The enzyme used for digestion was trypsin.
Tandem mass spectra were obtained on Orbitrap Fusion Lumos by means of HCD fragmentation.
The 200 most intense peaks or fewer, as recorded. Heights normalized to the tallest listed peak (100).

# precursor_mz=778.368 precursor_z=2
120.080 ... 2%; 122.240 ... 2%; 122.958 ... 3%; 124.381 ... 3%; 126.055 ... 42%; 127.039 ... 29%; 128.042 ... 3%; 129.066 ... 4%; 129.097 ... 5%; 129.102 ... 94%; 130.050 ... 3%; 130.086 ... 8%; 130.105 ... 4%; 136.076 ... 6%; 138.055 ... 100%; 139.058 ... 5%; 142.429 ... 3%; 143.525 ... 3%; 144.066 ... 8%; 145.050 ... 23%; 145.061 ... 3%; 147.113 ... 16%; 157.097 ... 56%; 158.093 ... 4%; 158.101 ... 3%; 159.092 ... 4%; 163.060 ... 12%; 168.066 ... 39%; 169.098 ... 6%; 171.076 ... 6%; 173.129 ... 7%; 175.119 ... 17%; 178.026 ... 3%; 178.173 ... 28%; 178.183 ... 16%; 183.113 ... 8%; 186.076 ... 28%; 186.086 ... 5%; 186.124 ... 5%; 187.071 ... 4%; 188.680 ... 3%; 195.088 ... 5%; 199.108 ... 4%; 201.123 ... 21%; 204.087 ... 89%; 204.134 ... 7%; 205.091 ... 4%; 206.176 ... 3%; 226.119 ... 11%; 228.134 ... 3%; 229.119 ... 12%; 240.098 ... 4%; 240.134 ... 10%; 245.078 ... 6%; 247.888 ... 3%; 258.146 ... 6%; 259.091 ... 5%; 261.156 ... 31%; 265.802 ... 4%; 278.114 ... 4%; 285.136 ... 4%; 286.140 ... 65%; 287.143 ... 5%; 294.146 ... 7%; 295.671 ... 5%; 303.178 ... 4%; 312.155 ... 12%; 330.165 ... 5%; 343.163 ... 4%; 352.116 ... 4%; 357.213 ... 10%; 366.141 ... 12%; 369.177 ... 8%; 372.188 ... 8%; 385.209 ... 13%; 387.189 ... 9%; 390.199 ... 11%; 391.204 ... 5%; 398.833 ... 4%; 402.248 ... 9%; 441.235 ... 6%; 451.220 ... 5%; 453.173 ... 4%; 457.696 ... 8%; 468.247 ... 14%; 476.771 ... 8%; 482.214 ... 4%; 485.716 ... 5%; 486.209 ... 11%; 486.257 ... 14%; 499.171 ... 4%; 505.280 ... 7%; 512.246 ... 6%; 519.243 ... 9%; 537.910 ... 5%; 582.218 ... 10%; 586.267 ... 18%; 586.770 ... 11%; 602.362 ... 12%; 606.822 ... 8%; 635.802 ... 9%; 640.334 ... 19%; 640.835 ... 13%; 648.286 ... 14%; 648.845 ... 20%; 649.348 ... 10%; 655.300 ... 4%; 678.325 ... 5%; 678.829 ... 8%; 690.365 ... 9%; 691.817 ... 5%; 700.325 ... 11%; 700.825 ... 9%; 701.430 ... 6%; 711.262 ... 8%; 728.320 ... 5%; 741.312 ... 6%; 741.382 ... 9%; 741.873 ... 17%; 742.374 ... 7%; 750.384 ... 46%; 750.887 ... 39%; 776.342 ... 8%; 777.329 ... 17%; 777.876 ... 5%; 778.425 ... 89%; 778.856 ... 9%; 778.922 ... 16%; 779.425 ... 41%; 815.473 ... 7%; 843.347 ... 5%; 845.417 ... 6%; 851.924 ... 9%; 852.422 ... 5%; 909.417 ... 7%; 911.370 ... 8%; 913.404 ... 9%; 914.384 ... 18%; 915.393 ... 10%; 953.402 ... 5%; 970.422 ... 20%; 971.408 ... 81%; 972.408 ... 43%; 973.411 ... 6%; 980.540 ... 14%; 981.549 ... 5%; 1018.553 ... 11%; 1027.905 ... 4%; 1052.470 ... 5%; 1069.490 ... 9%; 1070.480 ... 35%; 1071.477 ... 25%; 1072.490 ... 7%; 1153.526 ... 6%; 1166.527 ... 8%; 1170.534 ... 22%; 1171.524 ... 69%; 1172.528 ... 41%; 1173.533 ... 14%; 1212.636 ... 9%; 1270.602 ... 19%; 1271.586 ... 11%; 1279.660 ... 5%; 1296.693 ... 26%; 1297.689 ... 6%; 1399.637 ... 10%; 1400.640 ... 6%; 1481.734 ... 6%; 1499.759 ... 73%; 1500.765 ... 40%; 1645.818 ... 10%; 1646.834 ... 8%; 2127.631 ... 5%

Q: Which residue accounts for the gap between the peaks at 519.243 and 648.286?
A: With a residue mass of 129.043, glutamine (Q) with deamidation matches the gap of 129.043.

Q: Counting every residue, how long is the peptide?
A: Length: 15 residues.

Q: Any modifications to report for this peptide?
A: Yes, the peptide is modified: deamidation on Q10.

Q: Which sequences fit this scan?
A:
#1 GVEVTVGHEQ[Deamidated]EEGGK (98%)

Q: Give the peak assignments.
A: 147.113 is y_1, 204.134 is y_2, 261.156 is y_3, 390.199 is y_4, 519.243 is y_5, 648.286 is y_6, 914.384 is y_8, 457.696 is y_8(2+), 971.408 is y_9, 486.209 is y_9(2+), 1070.480 is y_10, 1171.524 is y_11, 586.267 is y_11(2+), 1270.602 is y_12, 635.802 is y_12(2+), 1399.637 is y_13, 700.325 is y_13(2+), 157.097 is b_2, 286.140 is b_3, 385.209 is b_4, 486.257 is b_5, 1166.527 is b_11, 130.086 is y_1-NH3, 186.124 is y_2-H2O, 372.188 is y_4-H2O, 953.402 is y_9-H2O, 1052.470 is y_10-H2O, 468.247 is b_5-H2O, 129.102 is a_2, 258.146 is a_3, 357.213 is a_4, 312.155 is int(EVT-H2O), 330.165 is int(EVT), 453.173 is int(GHEQ[Deamidated]), 130.105 is a_2 isotope, 158.101 is b_2 isotope, 287.143 is b_3 isotope, 391.204 is y_4 isotope, 586.770 is y_11(2+) isotope, 700.825 is y_13(2+) isotope, 915.393 is y_8 isotope, 972.408 is y_9 isotope, 973.411 is y_9 2nd isotope, 1071.477 is y_10 isotope, 1072.490 is y_10 2nd isotope, 1172.528 is y_11 isotope, 1173.533 is y_11 2nd isotope, 1400.640 is y_13 isotope

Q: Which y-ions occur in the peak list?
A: y1, y2, y3, y4, y5, y6, y8, y9, y10, y11, y12 and y13.

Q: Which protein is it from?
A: Glutamine amidotransferase-like class 1 domain-containing protein 3, mitochondrial (GATD3, P0DPI2, Homo sapiens), residues 189 to 203; the same sequence is also encoded elsewhere (other genes: 4).